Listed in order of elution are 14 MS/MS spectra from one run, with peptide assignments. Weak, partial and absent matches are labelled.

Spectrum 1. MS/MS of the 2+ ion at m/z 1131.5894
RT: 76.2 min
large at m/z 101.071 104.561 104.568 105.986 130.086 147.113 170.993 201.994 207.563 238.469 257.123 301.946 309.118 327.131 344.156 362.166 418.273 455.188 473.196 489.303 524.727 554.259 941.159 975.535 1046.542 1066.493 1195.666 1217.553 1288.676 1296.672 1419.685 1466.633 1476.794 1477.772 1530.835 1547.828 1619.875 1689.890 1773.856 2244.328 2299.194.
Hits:
#1 ESQQVAAASGHPVRPAADASALK as its M+1 isotope: probable, 90%
Observed mass: 2261.164 Da (M+1 peak)
Assigned peaks: 147.113 is y1 | 489.303 is y5 | 1195.666 is y12 | 1476.794 is y15 | 1547.828 is y16 | 1689.890 is y18 | 473.196 is b4 | 1066.493 is b11 | 130.086 is y1-NH3 | 327.131 is b3-H2O | 455.188 is b4-H2O | 554.259 is b5-H2O | 257.123 is int(QQ) | 344.156 is int(SQQ) | 101.071 is Q immonium

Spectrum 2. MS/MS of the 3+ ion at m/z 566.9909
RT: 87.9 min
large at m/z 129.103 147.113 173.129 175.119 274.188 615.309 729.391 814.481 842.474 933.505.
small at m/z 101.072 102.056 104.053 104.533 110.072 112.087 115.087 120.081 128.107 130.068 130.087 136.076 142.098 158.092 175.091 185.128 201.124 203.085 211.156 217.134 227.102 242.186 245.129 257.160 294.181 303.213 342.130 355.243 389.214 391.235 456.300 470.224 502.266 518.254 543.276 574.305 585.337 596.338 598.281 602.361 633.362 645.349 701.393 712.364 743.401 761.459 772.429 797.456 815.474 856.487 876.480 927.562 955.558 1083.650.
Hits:
#1 RVVTESGILKPEDVR as its M+1 isotope: secure, 99%
Observed mass: 1697.951 Da (M+1 peak)
Assigned peaks: 175.119 is y1 | 274.188 is y2 | 389.214 is y3 | 518.254 is y4 | 615.309 is y5 | 743.401 is y6 | 856.487 is y7 | 355.243 is b3 | 456.300 is b4 | 585.337 is b5 | 729.391 is b7 | 842.474 is b8 | 955.558 is b9 | 1083.650 is b10 | 158.092 is y1-NH3 | 257.160 is y2-NH3 | 598.281 is y5-NH3 | 120.081 is b2-NH3^2 | 712.364 is b7-NH3 | 701.393 is a7 | 814.481 is a8 | 927.562 is a9 | 342.130 is int(PED) | 470.224 is int(KPED) | 102.056 is E immonium | 112.087 is R-NH3 immonium

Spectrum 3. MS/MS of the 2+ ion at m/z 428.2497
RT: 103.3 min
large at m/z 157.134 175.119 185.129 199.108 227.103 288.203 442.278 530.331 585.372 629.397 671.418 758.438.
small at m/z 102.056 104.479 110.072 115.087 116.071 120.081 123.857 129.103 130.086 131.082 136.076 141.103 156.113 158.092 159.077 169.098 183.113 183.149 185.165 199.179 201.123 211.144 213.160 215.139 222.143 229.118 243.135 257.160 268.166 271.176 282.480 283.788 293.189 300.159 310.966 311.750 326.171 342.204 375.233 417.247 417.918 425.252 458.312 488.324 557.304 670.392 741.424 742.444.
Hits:
#1 PEVLELR: secure, 99%
Observed mass: 854.485 Da
Assigned peaks: 175.119 is y1 | 288.203 is y2 | 417.247 is y3 | 530.331 is y4 | 629.397 is y5 | 758.438 is y6 | 227.103 is b2 | 326.171 is b3 | 158.092 is y1-NH3 | 271.176 is y2-NH3 | 199.108 is a2 | 342.204 is int(EVL) | 102.056 is E immonium

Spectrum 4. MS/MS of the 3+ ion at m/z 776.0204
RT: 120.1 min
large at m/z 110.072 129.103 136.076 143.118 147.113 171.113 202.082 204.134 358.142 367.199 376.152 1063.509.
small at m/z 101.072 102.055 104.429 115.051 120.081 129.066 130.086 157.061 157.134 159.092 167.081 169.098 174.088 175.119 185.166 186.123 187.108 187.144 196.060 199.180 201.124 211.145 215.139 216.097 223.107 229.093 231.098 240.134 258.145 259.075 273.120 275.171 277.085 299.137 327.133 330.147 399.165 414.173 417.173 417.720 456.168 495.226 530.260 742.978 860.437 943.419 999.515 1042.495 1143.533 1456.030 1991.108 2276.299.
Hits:
#1 AVSNNTIEC[Carbamidomethyl]GHTVSYYYYGK: probable, 90%
Observed mass: 2325.039 Da
Assigned peaks: 147.113 is y1 | 204.134 is y2 | 367.199 is y3 | 530.260 is y4 | 943.419 is y7 | 1042.495 is y8 | 1143.533 is y9 | 171.113 is b2 | 258.145 is b3 | 129.103 is y1-H2O | 130.086 is y1-NH3 | 186.123 is y2-H2O | 187.108 is y2-NH3 | 240.134 is b3-H2O | 143.118 is a2 | 174.088 is int(SN-CO) | 187.144 is int(TI-CO) | 201.124 is int(TV) | 202.082 is int(SN) | 215.139 is int(TI) | 216.097 is int(NT) | 229.093 is int(NN) | 299.137 is int(YY-CO) | 327.133 is int(YY) | 417.173 is int(SNNT) | 456.168 is int(C[Carbamidomethyl]GHT) | 102.055 is E immonium | 110.072 is H immonium | 136.076 is Y immonium

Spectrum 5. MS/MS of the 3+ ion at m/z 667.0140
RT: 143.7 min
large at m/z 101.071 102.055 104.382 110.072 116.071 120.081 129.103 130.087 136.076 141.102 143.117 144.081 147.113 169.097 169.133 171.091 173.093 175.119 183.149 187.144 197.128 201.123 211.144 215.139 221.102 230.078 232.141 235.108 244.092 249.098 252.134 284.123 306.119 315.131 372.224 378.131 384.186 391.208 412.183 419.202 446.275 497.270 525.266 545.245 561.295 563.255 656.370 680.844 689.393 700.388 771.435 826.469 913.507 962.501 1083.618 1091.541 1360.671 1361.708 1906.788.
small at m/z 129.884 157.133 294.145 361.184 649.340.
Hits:
#1 IPADQLPATEC[Carbamidomethyl]LKDTVAR as its M+1 isotope: secure, 99%
Observed mass: 1998.020 Da (M+1 peak)
Assigned peaks: 175.119 is y1 | 446.275 is y4 | 561.295 is y5 | 689.393 is y6 | 962.501 is y8 | 1091.541 is y9 | 1360.671 is y12 | 680.844 is y12^2 | 211.144 is b2 | 525.266 is b5 | 183.149 is a2 | 497.270 is a5 | 101.071 is Q immonium | 102.055 is E immonium

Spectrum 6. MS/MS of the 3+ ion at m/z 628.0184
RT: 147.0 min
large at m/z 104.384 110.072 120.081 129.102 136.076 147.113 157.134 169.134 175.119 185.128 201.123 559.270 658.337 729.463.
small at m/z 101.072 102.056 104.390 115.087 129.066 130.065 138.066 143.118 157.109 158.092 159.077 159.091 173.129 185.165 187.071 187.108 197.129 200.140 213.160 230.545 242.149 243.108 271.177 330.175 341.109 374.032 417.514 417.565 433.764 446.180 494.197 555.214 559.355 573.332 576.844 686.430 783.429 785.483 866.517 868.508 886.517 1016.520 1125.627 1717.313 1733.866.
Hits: unidentified
Observed mass: 1881.033 Da

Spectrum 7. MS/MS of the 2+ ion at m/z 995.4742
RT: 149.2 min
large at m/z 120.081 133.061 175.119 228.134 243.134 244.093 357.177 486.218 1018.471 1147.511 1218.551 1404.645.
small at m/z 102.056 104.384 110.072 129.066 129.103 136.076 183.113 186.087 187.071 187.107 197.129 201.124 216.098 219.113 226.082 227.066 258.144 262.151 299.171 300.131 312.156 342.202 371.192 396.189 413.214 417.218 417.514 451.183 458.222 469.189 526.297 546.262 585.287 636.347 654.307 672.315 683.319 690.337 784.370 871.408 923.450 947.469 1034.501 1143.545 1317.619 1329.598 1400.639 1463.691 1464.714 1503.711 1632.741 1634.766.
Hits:
#1 DQLEVSVAEFSTHENQR as its M+1 isotope: secure, 99%
Observed mass: 1988.934 Da (M+1 peak)
Assigned peaks: 175.119 is y1 | 417.218 is y3 | 546.262 is y4 | 683.319 is y5 | 784.370 is y6 | 871.408 is y7 | 1018.471 is y8 | 1147.511 is y9 | 1218.551 is y10 | 1317.619 is y11 | 1404.645 is y12 | 1503.711 is y13 | 1632.741 is y14 | 244.093 is b2 | 357.177 is b3 | 486.218 is b4 | 585.287 is b5 | 672.315 is b6 | 226.082 is b2-H2O | 227.066 is b2-NH3 | 469.189 is b4-NH3 | 654.307 is b6-H2O | 216.098 is a2 | 458.222 is a4 | 187.107 is int(VS) | 243.134 is int(LE) | 258.144 is int(SVA) | 342.202 is int(LEV) | 371.192 is int(QLE) | 102.056 is E immonium | 110.072 is H immonium | 120.081 is F immonium

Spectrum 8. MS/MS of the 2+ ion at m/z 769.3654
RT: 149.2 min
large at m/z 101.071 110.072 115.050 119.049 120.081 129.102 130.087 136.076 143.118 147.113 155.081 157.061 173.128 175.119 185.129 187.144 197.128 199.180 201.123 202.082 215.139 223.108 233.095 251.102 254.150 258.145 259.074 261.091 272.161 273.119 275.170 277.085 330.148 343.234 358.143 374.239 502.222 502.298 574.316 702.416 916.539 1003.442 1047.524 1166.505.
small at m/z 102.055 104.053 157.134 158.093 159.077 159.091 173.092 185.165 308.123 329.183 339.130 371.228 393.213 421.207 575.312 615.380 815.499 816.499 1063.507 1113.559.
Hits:
#1 ITGVYPC[Carbamidomethyl]GDGGWVR as its M+1 isotope: probable, 90%
Observed mass: 1536.716 Da (M+1 peak)
Assigned peaks: 175.119 is y1 | 1003.442 is y9 | 502.222 is y9^2 | 1166.505 is y10 | 215.139 is b2 | 272.161 is b3 | 371.228 is b4 | 158.093 is y1-NH3 | 197.128 is b2-H2O | 254.150 is b3-H2O | 187.144 is a2 | 343.234 is a4 | 258.145 is int(TGV) | 421.207 is int(TGVY) | 136.076 is Y immonium | 159.091 is W immonium

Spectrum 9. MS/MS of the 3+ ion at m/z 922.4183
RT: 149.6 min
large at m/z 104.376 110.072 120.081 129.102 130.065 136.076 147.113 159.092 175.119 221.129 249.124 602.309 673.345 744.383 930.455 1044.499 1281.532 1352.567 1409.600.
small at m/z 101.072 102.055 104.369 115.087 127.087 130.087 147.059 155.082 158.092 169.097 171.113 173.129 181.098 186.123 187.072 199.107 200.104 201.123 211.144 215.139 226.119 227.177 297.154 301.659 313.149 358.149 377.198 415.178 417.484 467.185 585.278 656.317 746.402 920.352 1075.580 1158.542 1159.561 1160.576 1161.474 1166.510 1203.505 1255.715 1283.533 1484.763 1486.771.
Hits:
#1 TFIC[Carbamidomethyl]SE[Methyl]REEDAGPTNNWAAPQAMR: outside chance, 25%
#2 TFIC[Carbamidomethyl]SEREE[Methyl]DAGPTNNWAAPQAMR: outside chance, 25%
#3 TFIC[Carbamidomethyl]SERE[Methyl]EDAGPTNNWAAPQAMR: outside chance, 25%
#4 TFIC[Carbamidomethyl]SER[Methyl]EEDAGPTNNWAAPQAMR: outside chance, 5%
#5 other: outside chance, 20%
The fragments leave the site open.
Observed mass: 2764.233 Da
Assigned peaks (best match): 175.119 is y1 | 377.198 is y3 | 602.309 is y5 | 301.659 is y5^2 | 673.345 is y6 | 744.383 is y7 | 930.455 is y8 | 1044.499 is y9 | 1158.542 is y10 | 249.124 is b2 | 1166.510 is b9 | 1281.532 is b10 | 1352.567 is b11 | 1409.600 is b12 | 158.092 is y1-NH3 | 585.278 is y5-NH3 | 656.317 is y6-NH3 | 221.129 is a2 | 127.087 is int(GP-CO) | 155.082 is int(GP) | 169.097 is int(AP) | 171.113 is int(PT-CO) | 181.098 is int(PT-H2O) | 187.072 is int(DA) | 199.107 is int(PT) | 200.104 is int(QA) | 226.119 is int(PQ) | 297.154 is int(APQ) | 313.149 is int(PTN) | 101.072 is Q immonium | 102.055 is E immonium | 120.081 is F immonium | 159.092 is W immonium

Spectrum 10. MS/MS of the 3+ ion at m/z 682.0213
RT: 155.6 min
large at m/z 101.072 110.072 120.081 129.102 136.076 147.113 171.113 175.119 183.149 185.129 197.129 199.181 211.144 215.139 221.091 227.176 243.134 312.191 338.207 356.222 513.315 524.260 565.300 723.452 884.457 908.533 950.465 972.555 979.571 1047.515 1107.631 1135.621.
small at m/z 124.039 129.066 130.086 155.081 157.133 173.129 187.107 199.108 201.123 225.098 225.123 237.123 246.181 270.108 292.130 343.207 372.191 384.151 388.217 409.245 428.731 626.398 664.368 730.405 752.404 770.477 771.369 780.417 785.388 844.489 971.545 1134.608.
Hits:
#1 LPADKEMVLPGDNVSMTVK: secure, 99%
Observed mass: 2043.042 Da
Assigned peaks: 147.113 is y1 | 246.181 is y2 | 565.300 is y5 | 664.368 is y6 | 950.465 is y9 | 1047.515 is y10 | 524.260 is y10^2 | 211.144 is b2 | 785.388 is b7 | 884.457 is b8 | 129.102 is y1-H2O | 130.086 is y1-NH3 | 183.149 is a2 | 270.108 is int(PGD) | 384.151 is int(PGDN)

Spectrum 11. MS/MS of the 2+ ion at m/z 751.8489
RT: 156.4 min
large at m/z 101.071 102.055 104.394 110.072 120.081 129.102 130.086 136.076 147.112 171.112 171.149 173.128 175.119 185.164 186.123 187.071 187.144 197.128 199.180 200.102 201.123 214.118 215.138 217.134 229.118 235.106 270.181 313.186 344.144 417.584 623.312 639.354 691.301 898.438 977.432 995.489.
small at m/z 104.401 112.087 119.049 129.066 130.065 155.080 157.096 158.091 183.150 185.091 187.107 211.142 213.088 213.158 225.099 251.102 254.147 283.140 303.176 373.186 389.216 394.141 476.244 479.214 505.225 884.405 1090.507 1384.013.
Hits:
#1 IDDYPFQFSGGQK as its M+1 isotope: secure, 99%
Observed mass: 1501.683 Da (M+1 peak)
Assigned peaks: 147.112 is y1 | 389.216 is y4 | 476.244 is y5 | 623.312 is y6 | 898.438 is y8 | 995.489 is y9 | 229.118 is b2 | 344.144 is b3 | 129.102 is y1-H2O | 130.086 is y1-NH3 | 201.123 is a2 | 373.186 is int(PFQ) | 101.071 is Q immonium | 120.081 is F immonium | 136.076 is Y immonium

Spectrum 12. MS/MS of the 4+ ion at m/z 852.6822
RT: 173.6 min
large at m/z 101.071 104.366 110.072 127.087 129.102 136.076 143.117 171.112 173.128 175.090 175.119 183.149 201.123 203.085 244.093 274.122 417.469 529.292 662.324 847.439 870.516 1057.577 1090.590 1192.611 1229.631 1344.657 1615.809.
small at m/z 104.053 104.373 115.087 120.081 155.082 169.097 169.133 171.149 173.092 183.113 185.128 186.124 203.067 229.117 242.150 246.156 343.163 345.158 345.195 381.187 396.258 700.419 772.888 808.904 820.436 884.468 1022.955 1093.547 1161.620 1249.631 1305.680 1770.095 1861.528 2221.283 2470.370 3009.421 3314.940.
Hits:
#1 AMAVAATHPGSVVIGSDQVATVDGDPIGKPGGFER as its M+1 isotope: probable, 90%
Observed mass: 3406.700 Da (M+1 peak)
Assigned peaks: 175.119 is y1 | 662.324 is y6 | 847.439 is y8 | 1057.577 is y10 | 529.292 is y10^2 | 1229.631 is y12 | 1344.657 is y13 | 772.888 is y15^2 | 1615.809 is y16 | 203.085 is b2 | 274.122 is b3 | 1093.547 is b12 | 1192.611 is b13 | 175.090 is a2 | 127.087 is int(PG-CO) | 143.117 is int(AV-CO) | 155.082 is int(PG) | 171.112 is int(AV) | 173.092 is int(AT) | 173.128 is int(TV-CO) | 183.113 is int(TV-H2O) | 186.124 is int(GK) | 201.123 is int(TV) | 203.067 is int(SD) | 242.150 is int(AVA) | 244.093 is int(DQ) | 343.163 is int(DQV) | 381.187 is int(AATH) | 396.258 is int(PIGK) | 101.071 is Q immonium | 104.053 is M immonium | 110.072 is H immonium | 120.081 is F immonium

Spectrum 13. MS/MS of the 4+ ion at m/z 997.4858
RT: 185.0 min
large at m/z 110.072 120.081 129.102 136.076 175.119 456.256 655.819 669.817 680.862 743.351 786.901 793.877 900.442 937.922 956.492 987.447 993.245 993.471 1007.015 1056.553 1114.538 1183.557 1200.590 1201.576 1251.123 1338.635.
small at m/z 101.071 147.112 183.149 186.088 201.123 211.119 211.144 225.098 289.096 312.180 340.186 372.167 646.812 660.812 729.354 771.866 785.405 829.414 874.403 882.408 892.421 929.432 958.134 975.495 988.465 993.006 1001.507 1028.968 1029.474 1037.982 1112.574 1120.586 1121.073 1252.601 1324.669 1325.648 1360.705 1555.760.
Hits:
#1 ARIDSIEDVDSHFTC[Carbamidomethyl]QVTPIEPDTLQGSETEALRR as its M+1 isotope: probable, 90%
Observed mass: 3985.914 Da (M+1 peak)
Assigned peaks: 175.119 is y1 | 340.186 is y9^3 | 1360.705 is y12 | 680.862 is y12^2 | 786.901 is y14^2 | 956.492 is y17^2 | 1007.015 is y18^2 | 1056.553 is y19^2 | 1120.586 is y20^2 | 1200.590 is y21^2 | 1251.123 is y22^2 | 1324.669 is y23^2 | 958.134 is y25^3 | 456.256 is b4 | 785.405 is b7 | 900.442 is b8 | 1114.538 is b10 | 1201.576 is b11 | 1338.635 is b12 | 669.817 is b12^2 | 743.351 is b13^2 | 793.877 is b14^2 | 937.922 is b16^2 | 987.447 is b17^2 | 1037.982 is b18^2 | 1001.507 is y9-NH3 | 1555.760 is y14-NH3 | 211.119 is b2-NH3 | 1183.557 is b11-H2O | 660.812 is b12-H2O^2 | 1028.968 is b18-H2O^2 | 1029.474 is b18-NH3^2 | 183.149 is int(PI-CO) | 186.088 is int(QG) | 201.123 is int(SI) | 211.144 is int(PI) | 225.098 is int(SH) | 289.096 is int(C[Carbamidomethyl]Q) | 372.167 is int(SHF) | 101.071 is Q immonium | 110.072 is H immonium | 120.081 is F immonium

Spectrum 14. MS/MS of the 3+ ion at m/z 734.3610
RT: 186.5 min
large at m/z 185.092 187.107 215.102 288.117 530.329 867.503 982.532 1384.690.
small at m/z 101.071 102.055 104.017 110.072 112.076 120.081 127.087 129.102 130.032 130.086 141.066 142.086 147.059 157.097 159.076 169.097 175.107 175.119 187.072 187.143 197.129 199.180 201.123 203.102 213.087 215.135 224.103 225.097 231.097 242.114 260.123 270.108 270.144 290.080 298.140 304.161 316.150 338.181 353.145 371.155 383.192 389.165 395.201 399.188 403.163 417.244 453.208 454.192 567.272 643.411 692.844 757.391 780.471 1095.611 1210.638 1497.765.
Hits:
#1 DVTTGETLC[Propionamide]DIDSHILLER: probable, 90%
Observed mass: 2200.061 Da
Assigned peaks: 175.119 is y1 | 304.161 is y2 | 417.244 is y3 | 530.329 is y4 | 643.411 is y5 | 780.471 is y6 | 867.503 is y7 | 982.532 is y8 | 1095.611 is y9 | 1210.638 is y10 | 1384.690 is y11 | 692.844 is y11^2 | 1497.765 is y12 | 215.102 is b2 | 316.150 is b3 | 298.140 is b3-H2O | 399.188 is b4-H2O | 187.107 is a2 | 141.066 is int(TG-H2O) | 159.076 is int(TG) | 175.107 is int(TT-CO) | 185.092 is int(TT-H2O) | 187.072 is int(GE) | 201.123 is int(VT) | 203.102 is int(TT) | 213.087 is int(ET-H2O) | 225.097 is int(SH) | 231.097 is int(ET) | 242.114 is int(TTG-H2O) | 260.123 is int(TTG) | 270.108 is int(TGE-H2O) | 288.117 is int(TGE) | 290.080 is int(C[Propionamide]D) | 338.181 is int(SHI) | 389.165 is int(TTGE) | 403.163 is int(LC[Propionamide]D) | 453.208 is int(IDSH) | 102.055 is E immonium | 110.072 is H immonium

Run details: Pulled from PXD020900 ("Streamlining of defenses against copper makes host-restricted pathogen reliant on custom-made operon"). This one is from Bordetella bronchiseptica. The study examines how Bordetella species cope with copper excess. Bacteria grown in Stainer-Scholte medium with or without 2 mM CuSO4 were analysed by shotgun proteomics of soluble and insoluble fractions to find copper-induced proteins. Digestion enzyme: trypsin. These spectra were measured on Q Exactive.